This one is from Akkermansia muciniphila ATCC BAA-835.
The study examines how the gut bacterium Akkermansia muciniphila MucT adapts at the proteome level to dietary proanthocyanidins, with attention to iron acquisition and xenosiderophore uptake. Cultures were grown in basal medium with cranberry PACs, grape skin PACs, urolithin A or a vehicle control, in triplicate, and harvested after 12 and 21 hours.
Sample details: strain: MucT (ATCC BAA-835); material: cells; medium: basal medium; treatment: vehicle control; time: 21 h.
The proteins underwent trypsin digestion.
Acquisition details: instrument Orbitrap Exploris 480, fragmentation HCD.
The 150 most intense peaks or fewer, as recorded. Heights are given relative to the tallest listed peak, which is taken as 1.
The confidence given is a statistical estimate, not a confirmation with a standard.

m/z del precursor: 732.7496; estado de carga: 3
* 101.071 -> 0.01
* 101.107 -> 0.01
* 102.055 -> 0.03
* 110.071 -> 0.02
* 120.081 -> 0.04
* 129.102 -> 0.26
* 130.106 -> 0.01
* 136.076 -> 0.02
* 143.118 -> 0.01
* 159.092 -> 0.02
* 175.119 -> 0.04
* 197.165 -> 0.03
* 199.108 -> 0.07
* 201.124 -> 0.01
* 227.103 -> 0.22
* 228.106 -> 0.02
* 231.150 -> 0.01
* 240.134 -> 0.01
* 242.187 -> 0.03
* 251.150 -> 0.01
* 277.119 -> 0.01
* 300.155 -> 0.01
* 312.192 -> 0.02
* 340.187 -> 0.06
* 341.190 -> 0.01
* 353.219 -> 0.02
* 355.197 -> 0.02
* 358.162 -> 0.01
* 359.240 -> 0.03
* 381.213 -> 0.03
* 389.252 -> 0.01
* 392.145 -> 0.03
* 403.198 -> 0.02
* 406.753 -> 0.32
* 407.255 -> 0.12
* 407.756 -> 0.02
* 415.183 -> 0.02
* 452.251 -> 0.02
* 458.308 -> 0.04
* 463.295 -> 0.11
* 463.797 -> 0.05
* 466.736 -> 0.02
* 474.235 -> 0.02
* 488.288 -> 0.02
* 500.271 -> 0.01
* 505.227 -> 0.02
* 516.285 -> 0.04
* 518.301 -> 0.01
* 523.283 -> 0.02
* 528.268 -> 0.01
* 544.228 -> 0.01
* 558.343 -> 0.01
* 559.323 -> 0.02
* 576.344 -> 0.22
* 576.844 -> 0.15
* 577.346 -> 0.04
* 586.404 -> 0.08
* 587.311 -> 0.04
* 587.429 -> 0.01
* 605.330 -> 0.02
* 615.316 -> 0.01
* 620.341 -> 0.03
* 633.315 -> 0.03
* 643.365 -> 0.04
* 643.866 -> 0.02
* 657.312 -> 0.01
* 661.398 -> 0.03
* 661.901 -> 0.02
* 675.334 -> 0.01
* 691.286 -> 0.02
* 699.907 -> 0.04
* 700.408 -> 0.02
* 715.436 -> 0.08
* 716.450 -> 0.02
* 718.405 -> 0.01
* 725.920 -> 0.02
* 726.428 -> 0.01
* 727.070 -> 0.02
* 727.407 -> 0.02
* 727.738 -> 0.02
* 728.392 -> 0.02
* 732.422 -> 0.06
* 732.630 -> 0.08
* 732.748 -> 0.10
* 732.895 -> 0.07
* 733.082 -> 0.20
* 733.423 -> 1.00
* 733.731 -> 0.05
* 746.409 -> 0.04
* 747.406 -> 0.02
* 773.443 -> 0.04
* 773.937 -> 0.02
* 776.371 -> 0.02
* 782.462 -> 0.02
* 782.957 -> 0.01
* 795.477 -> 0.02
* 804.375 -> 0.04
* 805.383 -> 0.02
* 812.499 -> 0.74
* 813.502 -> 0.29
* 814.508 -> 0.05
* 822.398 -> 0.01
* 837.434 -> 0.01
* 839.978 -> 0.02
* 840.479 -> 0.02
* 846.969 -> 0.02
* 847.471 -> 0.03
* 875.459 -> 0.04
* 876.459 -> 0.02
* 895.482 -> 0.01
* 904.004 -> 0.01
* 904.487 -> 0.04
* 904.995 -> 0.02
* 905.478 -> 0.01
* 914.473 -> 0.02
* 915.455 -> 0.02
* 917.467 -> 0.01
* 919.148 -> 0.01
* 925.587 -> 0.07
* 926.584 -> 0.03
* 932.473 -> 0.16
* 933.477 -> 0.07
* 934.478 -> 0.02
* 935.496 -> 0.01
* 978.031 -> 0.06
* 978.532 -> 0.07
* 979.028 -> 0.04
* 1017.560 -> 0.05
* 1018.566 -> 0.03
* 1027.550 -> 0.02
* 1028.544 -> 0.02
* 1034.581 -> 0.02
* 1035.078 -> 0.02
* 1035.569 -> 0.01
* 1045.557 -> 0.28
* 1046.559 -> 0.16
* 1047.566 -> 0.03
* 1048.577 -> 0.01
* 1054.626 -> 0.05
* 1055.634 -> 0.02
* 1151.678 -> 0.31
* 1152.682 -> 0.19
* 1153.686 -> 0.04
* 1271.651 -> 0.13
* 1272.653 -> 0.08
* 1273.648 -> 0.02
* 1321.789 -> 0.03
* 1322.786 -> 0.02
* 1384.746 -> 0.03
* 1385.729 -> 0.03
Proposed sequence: KIFEDLEGLPEIPEKVALR (0.99)
Elemental formula: C101H166N24O30 | Calculated monoisotopic mass: 2195.2202 Da | Precursor mass error: +3.1 ppm | Cleavages seen: 16 of 18 | From protein: Secreted protein (Amuc_1767, B2UMM9)
Marked peaks: 175.119 y1 | 359.240 y3 | 458.308 y4 | 586.404 y5 | 812.499 y7 | 406.753 y7(2+) | 925.587 y8 | 463.295 y8(2+) | 1054.626 y9 | 1151.678 y10 | 576.344 y10(2+) | 1321.789 y12 | 661.398 y12(2+) | 725.920 y13(2+) | 782.462 y14(2+) | 839.978 y15(2+) | 904.487 y16(2+) | 978.031 y17(2+) | 1034.581 y18(2+) | 242.187 b2 | 389.252 b3 | 518.301 b4 | 746.409 b6 | 875.459 b7 | 932.473 b8 | 466.736 b8(2+) | 1045.557 b9 | 523.283 b9(2+) | 1271.651 b11 | 1384.746 b12 | 795.477 y7-NH3 | 895.482 y16-H2O(2+) | 615.316 b5-H2O | 728.392 b6-H2O | 914.473 b8-H2O | 915.455 b8-NH3 | 1027.550 b9-H2O | 101.107 a1 | 1017.560 a9 | 727.070 p-NH3(3+) | 732.748 p(3+) | 199.108 internal-PE-CO | 227.103 internal-PE | 277.119 internal-FE | 300.155 internal-LEG | 340.187 internal-LPE | 355.197 internal-PEK | 358.162 internal-EDL | 392.145 internal-FED | 415.183 internal-DLEG | 505.227 internal-IFED | 102.055 E immonium | 120.081 F immonium | 228.106 internal-PE+i | 341.190 internal-LPE+i | 407.255 y7(2+)+i | 407.756 y7(2+)+2i | 463.797 y8(2+)+i | 576.844 y10(2+)+i | 577.346 y10(2+)+2i | 661.901 y12(2+)+i | 726.428 y13(2+)+i | 727.407 p-NH3(3+)+i | 727.738 p-NH3(3+)+2i | 733.082 p(3+)+i | 747.406 b6+i | 782.957 y14(2+)+i | 813.502 y7+i | 814.508 y7+2i | 840.479 y15(2+)+i | 876.459 b7+i | 904.995 y16(2+)+i | 926.584 y8+i | 933.477 b8+i | 934.478 b8+2i | 978.532 y17(2+)+i | 979.028 y17(2+)+2i | 1018.566 a9+i | 1035.078 y18(2+)+i | 1046.559 b9+i | 1047.566 b9+2i | 1048.577 b9+3i | 1055.634 y9+i | 1152.682 y10+i | 1153.686 y10+2i | 1272.653 b11+i | 1273.648 b11+2i | 1322.786 y12+i